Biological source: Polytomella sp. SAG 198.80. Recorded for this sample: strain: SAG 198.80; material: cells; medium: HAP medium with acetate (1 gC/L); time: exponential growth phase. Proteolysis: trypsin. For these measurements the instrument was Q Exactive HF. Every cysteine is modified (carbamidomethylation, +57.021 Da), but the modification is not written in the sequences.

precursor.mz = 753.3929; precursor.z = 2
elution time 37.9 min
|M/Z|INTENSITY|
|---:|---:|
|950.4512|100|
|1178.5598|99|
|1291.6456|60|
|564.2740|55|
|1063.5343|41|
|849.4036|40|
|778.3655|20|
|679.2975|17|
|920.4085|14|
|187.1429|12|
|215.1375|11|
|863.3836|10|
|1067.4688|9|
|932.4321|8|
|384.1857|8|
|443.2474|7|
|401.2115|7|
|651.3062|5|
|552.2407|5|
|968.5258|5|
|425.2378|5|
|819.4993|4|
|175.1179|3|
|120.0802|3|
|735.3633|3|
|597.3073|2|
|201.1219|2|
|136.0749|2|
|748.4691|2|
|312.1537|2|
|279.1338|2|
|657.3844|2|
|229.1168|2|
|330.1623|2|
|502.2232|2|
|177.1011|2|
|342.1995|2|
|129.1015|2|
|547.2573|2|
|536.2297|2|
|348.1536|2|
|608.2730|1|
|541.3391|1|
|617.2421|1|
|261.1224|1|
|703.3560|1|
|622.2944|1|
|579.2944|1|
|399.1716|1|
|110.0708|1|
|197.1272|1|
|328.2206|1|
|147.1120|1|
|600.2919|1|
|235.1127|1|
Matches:
#1 TLIDITAVDYPER (very strong)
Mods: none; Monoisotopic mass: 1504.7773 Da; Bond coverage: 10 of 12; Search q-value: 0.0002; Neutral mass: 1504.771 Da; Order taken from the database: T1-L2, P11-E12
Interpreted peaks: 950.4512 [y8]; 1178.5598 [y10]; 1291.6456 [y11]; 564.2740 [y4]; 1063.5343 [y9]; 849.4036 [y7]; 778.3655 [y6]; 679.2975 [y5]; 187.1429 [a2]; 215.1375 [b2]; 932.4321 [y8-18]; 384.1857 [y3-17]; 443.2474 [b4]; 401.2115 [y3]; 425.2378 [b4-18]; 175.1179 [y1]; 201.1219 [int. ID-28]; 136.0749 [immonium Y]; 312.1537 [int. DIT-18]; 229.1168 [int. ID]; 330.1623 [int. DIT]; 342.1995 [int. LID]; 261.1224 [int. YP]; 197.1272 [b2-18]; 328.2206 [b3]